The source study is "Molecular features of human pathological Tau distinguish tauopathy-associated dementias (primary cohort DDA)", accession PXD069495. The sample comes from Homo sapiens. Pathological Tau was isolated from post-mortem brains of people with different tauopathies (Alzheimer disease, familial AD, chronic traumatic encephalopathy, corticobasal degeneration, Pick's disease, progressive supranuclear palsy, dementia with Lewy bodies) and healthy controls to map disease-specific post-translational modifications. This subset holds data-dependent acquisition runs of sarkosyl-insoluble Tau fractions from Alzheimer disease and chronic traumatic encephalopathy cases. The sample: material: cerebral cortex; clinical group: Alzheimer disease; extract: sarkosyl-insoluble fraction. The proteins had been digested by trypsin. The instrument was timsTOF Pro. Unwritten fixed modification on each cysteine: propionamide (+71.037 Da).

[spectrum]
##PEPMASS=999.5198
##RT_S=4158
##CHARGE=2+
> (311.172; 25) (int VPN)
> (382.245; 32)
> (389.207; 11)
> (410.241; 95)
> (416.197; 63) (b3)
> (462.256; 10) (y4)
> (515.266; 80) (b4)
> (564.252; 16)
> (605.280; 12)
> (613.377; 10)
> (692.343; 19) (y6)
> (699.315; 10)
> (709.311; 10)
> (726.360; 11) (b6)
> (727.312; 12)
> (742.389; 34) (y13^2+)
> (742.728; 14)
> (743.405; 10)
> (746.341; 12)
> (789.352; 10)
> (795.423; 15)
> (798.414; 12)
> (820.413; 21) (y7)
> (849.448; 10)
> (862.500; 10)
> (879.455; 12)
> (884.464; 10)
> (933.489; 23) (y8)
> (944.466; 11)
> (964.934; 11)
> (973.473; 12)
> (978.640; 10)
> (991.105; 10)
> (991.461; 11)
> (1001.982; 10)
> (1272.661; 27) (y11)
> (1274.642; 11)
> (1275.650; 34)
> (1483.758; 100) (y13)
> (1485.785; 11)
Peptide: LQCVPNPELLQTEDSLK
Posterior probability: 90%
PTMs: only the fixed ones | Chemical formula: C86H144N22O30S | Mass error: +5.6 ppm | Explained intensity: 48% | Cleavages seen: 7 of 16 | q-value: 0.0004 | Protein match: Protein VAC14 homolog (VAC14, Q08AM6)